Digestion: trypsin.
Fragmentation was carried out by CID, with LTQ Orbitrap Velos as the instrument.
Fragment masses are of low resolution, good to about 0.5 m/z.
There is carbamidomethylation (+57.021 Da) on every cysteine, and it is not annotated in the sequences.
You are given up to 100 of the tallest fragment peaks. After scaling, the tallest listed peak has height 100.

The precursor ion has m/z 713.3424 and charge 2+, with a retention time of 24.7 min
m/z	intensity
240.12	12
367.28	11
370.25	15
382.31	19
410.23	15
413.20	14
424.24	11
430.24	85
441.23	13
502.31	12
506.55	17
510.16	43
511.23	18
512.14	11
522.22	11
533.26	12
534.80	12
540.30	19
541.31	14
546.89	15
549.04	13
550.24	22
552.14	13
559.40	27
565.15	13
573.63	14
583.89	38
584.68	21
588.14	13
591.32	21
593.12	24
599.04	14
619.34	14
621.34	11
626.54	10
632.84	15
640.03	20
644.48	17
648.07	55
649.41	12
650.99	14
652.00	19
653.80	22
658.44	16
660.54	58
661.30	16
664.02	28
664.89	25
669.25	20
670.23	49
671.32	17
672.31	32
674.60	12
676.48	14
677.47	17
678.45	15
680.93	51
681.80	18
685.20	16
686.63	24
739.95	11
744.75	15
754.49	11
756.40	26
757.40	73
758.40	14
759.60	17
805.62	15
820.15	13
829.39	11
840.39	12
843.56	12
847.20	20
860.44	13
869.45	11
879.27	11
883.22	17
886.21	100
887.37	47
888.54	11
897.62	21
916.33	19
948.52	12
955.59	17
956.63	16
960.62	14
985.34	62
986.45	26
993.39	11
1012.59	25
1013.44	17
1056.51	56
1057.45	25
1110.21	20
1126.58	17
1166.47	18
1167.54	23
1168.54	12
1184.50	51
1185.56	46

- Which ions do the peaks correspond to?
  * 413.20 = y3
* 510.16 = y4
* 670.23 = y5
* 757.40 = y6
* 886.21 = y7
* 985.34 = y8
* 1056.51 = y9
* 1184.50 = y10
* 370.25 = b3
* 441.23 = b4
* 540.30 = b5
* 669.25 = b6
* 756.40 = b7
* 916.33 = b8
* 424.24 = b4-NH3
* 522.22 = b5-H2O
* 511.23 = y4 isotope
* 671.32 = y5 isotope
* 758.40 = y6 isotope
* 887.37 = y7 isotope
* 986.45 = y8 isotope
* 1057.45 = y9 isotope
* 1185.56 = y10 isotope

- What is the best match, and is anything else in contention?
  IQQAVESCPEEK[Label:13C(6)15N(2)] (prob. 99%)

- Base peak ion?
  m/z 886.21, ion y7, the last 7 residues (ESCPEEK), charge 1+.

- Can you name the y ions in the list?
  y3, y4, y5, y6, y7, y8, y9 and y10.